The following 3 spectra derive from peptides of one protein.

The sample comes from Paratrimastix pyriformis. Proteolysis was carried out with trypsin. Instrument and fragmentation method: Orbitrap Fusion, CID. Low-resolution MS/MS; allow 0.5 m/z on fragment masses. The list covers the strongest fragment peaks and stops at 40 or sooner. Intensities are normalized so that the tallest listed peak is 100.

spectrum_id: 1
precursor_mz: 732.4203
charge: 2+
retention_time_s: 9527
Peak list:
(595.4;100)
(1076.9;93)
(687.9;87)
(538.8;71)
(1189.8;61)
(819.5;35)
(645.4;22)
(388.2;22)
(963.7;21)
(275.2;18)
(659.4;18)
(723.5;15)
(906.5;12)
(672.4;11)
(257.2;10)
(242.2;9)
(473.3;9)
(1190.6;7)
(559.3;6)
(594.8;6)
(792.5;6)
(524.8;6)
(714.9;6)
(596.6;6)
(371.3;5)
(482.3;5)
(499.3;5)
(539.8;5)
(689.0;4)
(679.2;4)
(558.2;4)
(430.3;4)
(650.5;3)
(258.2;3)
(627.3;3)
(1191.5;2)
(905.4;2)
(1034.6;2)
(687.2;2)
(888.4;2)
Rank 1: (+229.16)-TVELFSGIIQGA
Confidence in the match: near certain
Explained peaks: 257.2 y3-H2O, 275.2 y3, 371.3 y4-NH3, 388.2 y4, 430.3 b2, 558.2 y6, 559.3 b3, 627.3 y7-H2O, 645.4 y7, 672.4 b4, 723.5 p-H2O 2+, 792.5 y8, 819.5 b5, 905.4 y9, 906.5 b6, 963.7 b7, 1034.6 y10, 1076.9 b8, 1189.8 b9

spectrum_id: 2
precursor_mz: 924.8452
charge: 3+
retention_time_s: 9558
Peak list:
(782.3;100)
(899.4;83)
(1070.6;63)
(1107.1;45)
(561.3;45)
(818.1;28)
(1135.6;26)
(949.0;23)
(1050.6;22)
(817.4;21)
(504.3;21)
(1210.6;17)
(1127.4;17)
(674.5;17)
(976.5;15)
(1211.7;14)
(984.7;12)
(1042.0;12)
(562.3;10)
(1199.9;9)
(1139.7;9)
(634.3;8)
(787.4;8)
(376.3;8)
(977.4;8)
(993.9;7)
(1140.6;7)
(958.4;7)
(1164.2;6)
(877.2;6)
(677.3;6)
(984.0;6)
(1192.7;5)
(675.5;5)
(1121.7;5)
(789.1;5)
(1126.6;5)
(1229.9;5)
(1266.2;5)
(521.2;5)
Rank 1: ELDYLGDAVYAPVHPFVVILGGAK(+229.16)
Confidence in the match: near certain
Explained peaks: 376.3 y1, 504.3 y3, 521.2 b4, 561.3 y4, 562.3 y4 M+1, 634.3 b5, 674.5 y5, 675.5 y5 M+1, 782.3 y13 2+, 787.4 y6, 817.4 y14 2+, 899.4 y15 2+, 949.0 y16 2+, 958.4 b9-H2O, 976.5 b9, 977.4 b9 M+1, 1042.0 y18 2+, 1070.6 y19 2+, 1121.7 b10-H2O, 1139.7 b10, 1140.6 b10 M+1, 1192.7 b11-H2O, 1210.6 b11, 1211.7 b11 M+1, 1229.9 y10

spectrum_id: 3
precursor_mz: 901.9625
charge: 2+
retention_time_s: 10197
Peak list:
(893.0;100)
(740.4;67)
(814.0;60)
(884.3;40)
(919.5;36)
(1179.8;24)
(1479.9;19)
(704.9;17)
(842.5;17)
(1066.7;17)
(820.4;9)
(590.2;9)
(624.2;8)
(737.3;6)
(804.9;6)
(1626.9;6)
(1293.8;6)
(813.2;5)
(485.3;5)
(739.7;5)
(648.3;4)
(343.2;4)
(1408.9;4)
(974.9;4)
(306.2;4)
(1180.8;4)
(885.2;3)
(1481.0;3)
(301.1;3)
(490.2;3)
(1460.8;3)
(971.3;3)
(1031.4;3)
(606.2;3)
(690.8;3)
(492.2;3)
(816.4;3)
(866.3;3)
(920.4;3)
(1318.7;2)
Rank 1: (+229.16)-LAAYGDVFINDAFGT
Confidence in the match: near certain
Explained peaks: 306.2 y3-H2O, 343.2 b1, 485.3 b3, 492.2 y5-H2O, 606.2 y6-H2O, 624.2 y6, 648.3 b4, 737.3 y7, 820.4 b6, 884.3 y8, 885.2 y8 M+1, 893.0 p-H2O 2+, 919.5 b7, 920.4 b7 M+1, 1066.7 b8, 1179.8 b9, 1180.8 b9 M+1, 1293.8 b10, 1318.7 y12, 1408.9 b11, 1460.8 y14, 1479.9 b12, 1481.0 b12 M+1, 1626.9 b13

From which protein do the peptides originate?
Phosphoglycerate kinase (PGK, A0SNX2).

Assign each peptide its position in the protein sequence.
LAAYGDVFINDAFGT (134-148), ELDYLGDAVYAPVHPFVVILGGAK (176-199), TVELFSGIIQGA (303-314).

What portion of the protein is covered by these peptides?
Coverage = 51/401 residues = 13%.